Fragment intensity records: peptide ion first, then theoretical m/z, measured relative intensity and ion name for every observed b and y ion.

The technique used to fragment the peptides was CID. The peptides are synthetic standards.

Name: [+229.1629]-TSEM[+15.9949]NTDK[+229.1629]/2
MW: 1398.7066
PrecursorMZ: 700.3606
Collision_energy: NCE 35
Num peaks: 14
331.218 9 b1
376.276 100 y1
418.250 4 b2
491.303 6 y2
547.292 23 b3
592.350 6 y3
694.328 2 b4
706.393 5 y4
808.371 4 b5
853.429 11 y5
909.419 5 b6
982.471 3 y6
1024.445 74 b7
1069.503 11 y7

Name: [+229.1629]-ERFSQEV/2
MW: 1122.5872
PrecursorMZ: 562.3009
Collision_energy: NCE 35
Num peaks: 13
247.129 2 y2
359.213 11 b1
375.187 11 y3
439.240 19 b5^2
462.219 2 y4
503.761 100 b6^2
515.314 8 b2
609.288 1 y5
662.382 2 b3
749.414 3 b4
765.389 15 y6
877.473 7 b5
1006.516 4 b6

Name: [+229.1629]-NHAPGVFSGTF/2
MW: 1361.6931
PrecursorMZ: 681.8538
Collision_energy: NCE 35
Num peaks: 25
267.134 2 y2
324.155 1 y3
344.213 8 b1
353.695 6 b5^2
403.230 18 b6^2
411.187 4 y4
476.764 23 b7^2
481.272 20 b2
510.251 3 y10^2
520.280 13 b8^2
548.790 30 b9^2
552.309 100 b3
558.256 16 y5
599.314 95 b10^2
649.362 42 b4
657.324 4 y6
706.383 3 b5
805.452 38 b6
811.398 68 y8
882.436 9 y9
952.520 17 b7
1019.495 5 y10
1039.552 2 b8
1096.574 1 b9
1197.621 2 b10

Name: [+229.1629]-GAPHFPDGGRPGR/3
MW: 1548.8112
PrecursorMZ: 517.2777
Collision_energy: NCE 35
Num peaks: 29
175.119 4 y1
271.662 3 y5^2
287.192 2 b1
296.674 83 b4^2
300.172 100 y6^2
329.193 16 y3
357.686 3 y7^2
358.229 18 b2
370.208 31 b5^2
406.212 39 y8^2
418.734 1 b6^2
455.282 25 b3
476.248 6 b7^2
479.746 30 y9^2
485.294 4 y4
504.759 3 b8^2
542.316 1 y5
548.276 1 y10^2
592.340 34 b4
596.802 10 y11^2
599.337 11 y6
611.320 14 b10^2
632.321 2 y12^2
688.357 9 b12^2
714.364 2 y7
739.409 19 b5
811.417 26 y8
951.489 23 b7
958.485 1 y9

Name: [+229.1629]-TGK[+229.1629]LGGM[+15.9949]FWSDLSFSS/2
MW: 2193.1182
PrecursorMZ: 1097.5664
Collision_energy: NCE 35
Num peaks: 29
540.266 1 y5
633.868 4 b8^2
655.293 1 y6
726.907 8 b9^2
742.325 2 y7
745.497 7 b3
770.423 9 b10^2
827.937 100 b11^2
858.581 9 b4
884.479 43 b12^2
903.950 1 y14^2
915.603 4 b5
928.405 49 y8
932.461 3 y15^2
972.624 7 b6
1001.529 30 b14^2
1045.045 44 b15^2
1075.473 13 y9
1119.660 5 b7
1222.509 1 y10
1266.728 8 b8
1279.530 1 y11
1336.551 1 y12
1449.635 3 y13
1452.807 8 b9
1539.839 3 b10
1654.866 2 b11
1767.950 1 b12
1863.915 3 y15

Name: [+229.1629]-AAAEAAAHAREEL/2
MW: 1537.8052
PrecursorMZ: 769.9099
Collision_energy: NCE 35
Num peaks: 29
301.207 16 b1
372.244 18 b2
377.696 1 y6^2
443.282 18 b3
448.733 1 y8^2
461.751 12 b8^2
484.251 1 y9^2
497.269 15 b9^2
546.288 11 y4
572.324 40 b4
575.320 30 b10^2
584.291 8 y11^2
617.325 18 y5
619.810 4 y12^2
639.841 24 b11^2
643.361 25 b5
704.363 100 b12^2
714.398 39 b6
754.384 17 y6
785.435 35 b7
825.421 21 y7
896.458 22 y8
922.494 11 b8
967.496 44 y9
993.531 8 b9
1096.538 18 y10
1149.633 2 b10
1167.575 19 y11
1238.612 25 y12

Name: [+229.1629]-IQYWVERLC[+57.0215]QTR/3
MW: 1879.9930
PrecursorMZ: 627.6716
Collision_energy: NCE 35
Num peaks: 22
276.167 7 y2
339.174 2 y5^2
343.254 33 b1
404.225 13 y3
417.224 98 y6^2
471.313 78 b2
481.745 2 y7^2
531.280 11 y8^2
564.256 47 y4
602.837 71 b7^2
634.376 84 b3
659.379 20 b8^2
677.340 62 y5
705.851 29 y10^2
739.395 47 b9^2
769.880 100 y11^2
803.424 71 b10^2
820.456 67 b4
833.441 24 y6
853.948 44 b11^2
919.524 33 b5
1048.567 38 b6

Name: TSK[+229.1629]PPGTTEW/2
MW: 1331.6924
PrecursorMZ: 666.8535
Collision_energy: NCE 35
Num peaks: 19
205.097 1 y1
334.140 2 y2
370.729 1 b5^2
435.187 2 y3
449.763 2 b7^2
500.287 7 b8^2
536.235 10 y4
546.345 60 b3
564.809 100 b9^2
572.814 34 y8^2
593.257 3 y5
616.330 4 y9^2
643.398 5 b4
690.309 3 y6
787.362 63 y7
797.472 3 b6
898.520 7 b7
999.567 7 b8
1128.610 2 b9

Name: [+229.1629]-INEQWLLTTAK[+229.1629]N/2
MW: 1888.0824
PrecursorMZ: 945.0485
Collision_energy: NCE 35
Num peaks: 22
343.254 14 b1
457.297 20 b2
490.319 14 y2
561.356 17 y3
586.340 50 b3
662.403 32 y4
714.398 71 b4
716.904 1 y10^2
763.451 54 y5
876.535 46 y6
879.022 100 b11^2
900.478 77 b5
989.619 46 y7
1013.562 95 b6
1126.646 80 b7
1175.699 40 y8
1227.693 32 b8
1303.757 24 y9
1328.741 7 b9
1399.778 9 b10
1432.800 9 y10
1546.843 26 y11

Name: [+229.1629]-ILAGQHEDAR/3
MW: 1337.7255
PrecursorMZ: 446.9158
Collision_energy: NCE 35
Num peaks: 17
175.119 4 y1
246.156 44 y2
314.146 9 y5^2
343.254 3 b1
361.183 6 y3
406.686 2 y7^2
425.261 9 b6^2
456.338 4 b2
489.782 4 b7^2
490.226 14 y4
498.746 1 y9^2
527.375 7 b3
547.296 100 b8^2
582.814 2 b9^2
584.397 6 b4
627.284 8 y5
712.456 13 b5

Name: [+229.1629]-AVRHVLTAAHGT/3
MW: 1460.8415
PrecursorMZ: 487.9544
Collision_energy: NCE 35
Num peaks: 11
278.692 3 b3^2
314.146 3 y3
453.743 4 y9^2
503.822 1 b7^2
539.340 14 b8^2
556.377 2 b3
557.268 3 y6
574.859 100 b9^2
643.388 25 b10^2
671.899 1 b11^2
1148.710 1 b9

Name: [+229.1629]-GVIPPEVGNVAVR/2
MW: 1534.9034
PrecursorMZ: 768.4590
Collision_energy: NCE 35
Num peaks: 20
287.192 10 b1
386.260 41 b2
470.764 3 y9^2
499.344 60 b3
519.291 4 y10^2
596.397 7 b4
615.357 2 y6
714.426 12 y7
822.492 8 b6
843.468 2 y8
921.561 2 b7
940.521 6 y9
978.582 1 b8
1037.574 100 y10
1092.625 1 b9
1150.658 17 y11
1191.693 2 b10
1249.726 2 y12
1262.731 2 b11
1361.799 4 b12

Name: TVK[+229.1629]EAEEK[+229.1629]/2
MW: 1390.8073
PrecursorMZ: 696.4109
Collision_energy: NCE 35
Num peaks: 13
376.276 34 y1
417.724 2 y5^2
505.318 39 y2
558.381 21 b3
596.353 100 y6^2
634.361 16 y3
645.887 10 y7^2
705.398 27 y4
758.461 8 b5
834.441 21 y5
887.504 31 b6
1016.546 29 b7
1191.698 5 y6